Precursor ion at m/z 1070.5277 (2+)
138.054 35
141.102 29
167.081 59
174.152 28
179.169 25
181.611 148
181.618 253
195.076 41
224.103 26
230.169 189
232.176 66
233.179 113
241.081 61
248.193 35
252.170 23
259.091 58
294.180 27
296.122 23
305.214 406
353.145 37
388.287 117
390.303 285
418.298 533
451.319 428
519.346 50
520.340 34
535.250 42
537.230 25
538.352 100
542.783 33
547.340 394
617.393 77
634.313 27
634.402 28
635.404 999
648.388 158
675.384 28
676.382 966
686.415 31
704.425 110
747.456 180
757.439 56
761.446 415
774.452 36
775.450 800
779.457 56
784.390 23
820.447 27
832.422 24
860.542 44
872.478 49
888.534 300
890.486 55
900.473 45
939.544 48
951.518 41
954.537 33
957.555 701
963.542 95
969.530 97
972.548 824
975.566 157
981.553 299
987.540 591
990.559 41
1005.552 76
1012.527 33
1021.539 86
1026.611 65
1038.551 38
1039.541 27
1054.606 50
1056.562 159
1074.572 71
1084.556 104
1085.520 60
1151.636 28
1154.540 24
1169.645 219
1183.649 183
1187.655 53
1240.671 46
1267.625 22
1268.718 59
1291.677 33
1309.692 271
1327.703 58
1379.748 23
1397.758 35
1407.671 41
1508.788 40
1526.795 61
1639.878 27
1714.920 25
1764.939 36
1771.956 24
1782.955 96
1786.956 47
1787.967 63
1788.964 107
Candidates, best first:
* (tmtpro)-IEEVLS(ph)PEGS(ph)PSK(tmtpro) (99%)
PTMs: a TMTpro tag on the N-terminus, phosphorylation on S6, phosphorylation on S10 and a TMTpro tag on K13
Theoretical neutral mass: 2139.0399 Da
Bonds covered: 9 of 12
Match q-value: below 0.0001
Observed mass: 2139.041 Da
Residues the ladder does not order: P7-S10
Matched peaks:
| m/z | ion |
|---|---|
| 451.319 | y1 |
| 538.352 | y2 |
| 635.404 | y3 |
| 1085.520 | y7 |
| 418.298 | b1 |
| 547.340 | b2 |
| 676.382 | b3 |
| 775.450 | b4 |
| 888.534 | b5 |
| 520.340 | y2-H2O |
| 617.393 | y3-H2O |
| 704.425 | y4-H3PO4 |
| 784.390 | y4-H2O |
| 761.446 | y5-H3PO4 |
| 890.486 | y6-H3PO4 |
| 987.540 | y7-H3PO4 |
| 1154.540 | y8-H3PO4 |
| 1267.625 | y9-H3PO4 |
| 634.313 | y9-H3PO4 2+ |
| 757.439 | b4-H2O |
| 957.555 | b6-H3PO4 |
| 1054.606 | b7-H3PO4 |
| 1183.649 | b8-H3PO4 |
| 1240.671 | b9-H3PO4 |
| 1407.671 | b10-H3PO4 |
| 390.303 | a1 |
| 519.346 | a2 |
| 648.388 | a3 |
| 747.456 | a4 |
| 860.542 | a5 |
| 1021.539 | p-H3PO4 2+ |
| 241.081 | int. EE-H2O |
| 259.091 | int. EE |
| 305.214 | whole tag |

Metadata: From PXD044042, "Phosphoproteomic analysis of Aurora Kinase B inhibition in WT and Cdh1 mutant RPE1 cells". The sample was taken from Homo sapiens. The peptides come from proteins digested with trypsin. Instrument = Orbitrap Eclipse; fragmentation = HCD.